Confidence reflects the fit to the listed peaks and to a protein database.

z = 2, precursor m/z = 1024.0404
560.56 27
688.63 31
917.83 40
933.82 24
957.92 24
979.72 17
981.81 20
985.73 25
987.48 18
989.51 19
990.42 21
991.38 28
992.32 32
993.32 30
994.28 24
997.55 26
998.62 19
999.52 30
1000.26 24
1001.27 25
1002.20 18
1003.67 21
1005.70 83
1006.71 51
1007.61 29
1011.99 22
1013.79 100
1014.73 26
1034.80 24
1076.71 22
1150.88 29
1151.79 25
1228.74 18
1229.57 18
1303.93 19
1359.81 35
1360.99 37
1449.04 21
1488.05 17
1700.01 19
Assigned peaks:
560.56 y5
1013.79 y10
1150.88 y11
1449.04 y14
917.83 y18^2
1034.80 b10
1488.05 b15
1014.73 y10 M+1
1151.79 y11 M+1
ID: NVNVTANALHPGAIDTNLGR
Match probability: 0.90
Other candidates: -
Modified residues: none; Explained intensity: 27%; Bonds covered: 5 of 19; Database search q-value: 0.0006; Neutral mass: 2046.066 Da; Order not shown by the fragments: N1-V2, N3-A6, N7-L9, P11-D15, T16-R20

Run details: The origin of the sample is Selaginella moellendorffii. Recorded for this sample: run type: fraction series; material: green tissue; extract: native protein extract, size exclusion chromatography; fraction: SEC fraction 20. Digestion protease: trypsin. The spectra were recorded on Orbitrap Fusion Lumos. Fragment tolerance: 0.5 m/z.